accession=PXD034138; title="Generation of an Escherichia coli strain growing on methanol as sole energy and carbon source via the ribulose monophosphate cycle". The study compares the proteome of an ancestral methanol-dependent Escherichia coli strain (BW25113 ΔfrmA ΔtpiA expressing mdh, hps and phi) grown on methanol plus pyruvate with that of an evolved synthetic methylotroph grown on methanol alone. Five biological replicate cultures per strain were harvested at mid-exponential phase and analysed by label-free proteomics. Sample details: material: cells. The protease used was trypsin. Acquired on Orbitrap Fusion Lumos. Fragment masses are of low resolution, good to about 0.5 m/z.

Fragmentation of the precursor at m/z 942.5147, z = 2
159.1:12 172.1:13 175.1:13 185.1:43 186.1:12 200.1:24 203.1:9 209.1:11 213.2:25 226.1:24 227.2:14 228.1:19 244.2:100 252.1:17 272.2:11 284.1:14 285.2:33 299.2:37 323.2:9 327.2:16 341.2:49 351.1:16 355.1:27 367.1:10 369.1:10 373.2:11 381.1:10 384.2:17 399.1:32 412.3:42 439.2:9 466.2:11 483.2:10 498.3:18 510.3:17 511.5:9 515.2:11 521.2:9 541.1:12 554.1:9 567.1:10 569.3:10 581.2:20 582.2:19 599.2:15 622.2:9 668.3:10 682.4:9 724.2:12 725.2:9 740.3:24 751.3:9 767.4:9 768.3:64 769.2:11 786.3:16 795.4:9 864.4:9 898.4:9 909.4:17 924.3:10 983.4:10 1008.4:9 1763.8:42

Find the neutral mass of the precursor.
Mass (neutral) 1883.015 Da, computed as (m/z − 1.00728) × 2.

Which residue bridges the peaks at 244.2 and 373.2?
Difference 129.0, in line with glutamate (E) (residue mass 129.0).

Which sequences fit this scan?
#1 LVQAVFHNVSTTITEPK (prob. 0.99)

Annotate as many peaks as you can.
* 244.2 = y2
* 373.2 = y3
* 213.2 = b2
* 341.2 = b3
* 412.3 = b4
* 795.4 = b7
* 909.4 = b8
* 1008.4 = b9
* 226.1 = y2-H2O
* 355.1 = y3-H2O
* 569.3 = y5-H2O
* 323.2 = b3-H2O
* 185.1 = a2
* 384.2 = a4
* 483.2 = a5
* 767.4 = a7